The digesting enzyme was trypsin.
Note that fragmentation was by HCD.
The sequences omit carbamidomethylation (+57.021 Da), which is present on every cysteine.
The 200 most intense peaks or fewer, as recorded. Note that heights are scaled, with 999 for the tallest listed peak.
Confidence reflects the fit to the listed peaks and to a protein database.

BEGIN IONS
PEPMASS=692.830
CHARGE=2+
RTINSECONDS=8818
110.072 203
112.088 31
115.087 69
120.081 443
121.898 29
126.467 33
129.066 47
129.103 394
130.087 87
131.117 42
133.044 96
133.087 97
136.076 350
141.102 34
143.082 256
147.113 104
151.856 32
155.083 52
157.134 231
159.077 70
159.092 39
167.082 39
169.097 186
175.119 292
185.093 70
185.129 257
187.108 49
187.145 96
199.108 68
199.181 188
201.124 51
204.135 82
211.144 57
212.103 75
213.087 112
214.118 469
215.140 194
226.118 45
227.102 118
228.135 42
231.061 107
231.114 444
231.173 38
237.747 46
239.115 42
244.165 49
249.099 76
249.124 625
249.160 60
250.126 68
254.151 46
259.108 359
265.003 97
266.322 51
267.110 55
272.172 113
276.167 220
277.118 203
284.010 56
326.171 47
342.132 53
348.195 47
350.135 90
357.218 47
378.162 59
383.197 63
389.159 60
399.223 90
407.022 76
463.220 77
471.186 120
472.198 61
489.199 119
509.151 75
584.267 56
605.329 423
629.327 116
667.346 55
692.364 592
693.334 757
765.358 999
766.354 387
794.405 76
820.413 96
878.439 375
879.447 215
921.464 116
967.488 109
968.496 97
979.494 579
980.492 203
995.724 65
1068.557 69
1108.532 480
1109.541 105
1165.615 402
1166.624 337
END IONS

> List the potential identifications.
EFETLCSELTR (fairly confident)

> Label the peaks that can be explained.
y6	765.358
a2	249.124
y8	979.494
y9	1108.532
imm(F)	120.081
y5	605.329
y6 iso1	766.354
y7	878.439
b2-H2O	259.108
y1	175.119
y2	276.167
y7 iso1	879.447
b2	277.118
y8 iso1	980.492
b4-H2O	489.199
y9 iso1	1109.541
imm(C(cam))	133.044
a2 iso1	250.126
a3	378.162
imm(R-NH3)	112.088

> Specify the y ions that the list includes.
y1, y2, y5, y6, y7, y8 and y9.

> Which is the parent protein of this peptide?
Cysteine protease ATG4D (ATG4D, Q86TL0), residues 404 to 414.

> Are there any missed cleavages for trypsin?
Zero missed sites.

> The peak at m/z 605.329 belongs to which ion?
The peak at m/z 605.329 comes from y5, that is, the last 5 residues (SELTR), charge 1+.